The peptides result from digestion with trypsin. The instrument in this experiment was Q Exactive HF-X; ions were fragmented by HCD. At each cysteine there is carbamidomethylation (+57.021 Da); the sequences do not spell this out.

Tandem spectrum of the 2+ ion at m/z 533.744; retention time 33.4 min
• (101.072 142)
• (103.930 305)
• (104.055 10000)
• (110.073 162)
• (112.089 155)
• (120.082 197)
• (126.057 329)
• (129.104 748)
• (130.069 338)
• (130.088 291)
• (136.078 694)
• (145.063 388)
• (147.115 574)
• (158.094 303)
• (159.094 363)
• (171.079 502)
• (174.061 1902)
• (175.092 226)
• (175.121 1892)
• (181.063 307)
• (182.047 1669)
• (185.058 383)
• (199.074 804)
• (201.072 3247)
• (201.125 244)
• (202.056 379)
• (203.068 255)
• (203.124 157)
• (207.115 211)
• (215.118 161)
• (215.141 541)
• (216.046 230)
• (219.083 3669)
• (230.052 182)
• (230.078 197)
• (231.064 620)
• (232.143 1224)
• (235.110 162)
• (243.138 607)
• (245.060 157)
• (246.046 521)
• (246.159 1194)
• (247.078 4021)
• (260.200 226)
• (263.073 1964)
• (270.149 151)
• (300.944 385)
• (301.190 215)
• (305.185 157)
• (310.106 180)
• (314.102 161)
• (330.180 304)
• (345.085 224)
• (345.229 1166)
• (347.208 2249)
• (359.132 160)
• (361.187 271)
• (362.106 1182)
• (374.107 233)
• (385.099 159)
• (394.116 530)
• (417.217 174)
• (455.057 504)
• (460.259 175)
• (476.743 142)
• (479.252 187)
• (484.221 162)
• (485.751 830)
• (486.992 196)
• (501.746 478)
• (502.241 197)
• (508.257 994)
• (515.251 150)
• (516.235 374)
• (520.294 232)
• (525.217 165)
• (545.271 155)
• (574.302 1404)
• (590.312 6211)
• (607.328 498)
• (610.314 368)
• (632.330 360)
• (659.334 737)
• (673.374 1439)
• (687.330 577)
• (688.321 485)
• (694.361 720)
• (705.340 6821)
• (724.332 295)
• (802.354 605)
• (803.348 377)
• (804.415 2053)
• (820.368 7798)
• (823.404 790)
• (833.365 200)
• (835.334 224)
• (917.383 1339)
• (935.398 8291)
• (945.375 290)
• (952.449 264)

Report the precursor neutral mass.
In daltons, 1065.473, from (m/z − 1.00728) × 2.

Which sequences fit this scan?
- DM[Oxidation]MVNDGIR	probable, 95%

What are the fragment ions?
y1	175.121
y3	345.229
y4	460.259
y5	574.302
y6	673.374
y7	804.415
b2	263.073
b3	394.116
y1-NH3	158.094
b2-CH4SO	199.074
b2-H2O	245.060
prec-CH4SO 2+	501.746
M immonium	104.055
R-NH3 immonium	112.089
Probably co-isolated: IEVNMSSGTK [z=2] - y1 147.115, b2 243.138, y3 305.185, y5 479.252, y8 823.404, y9 952.449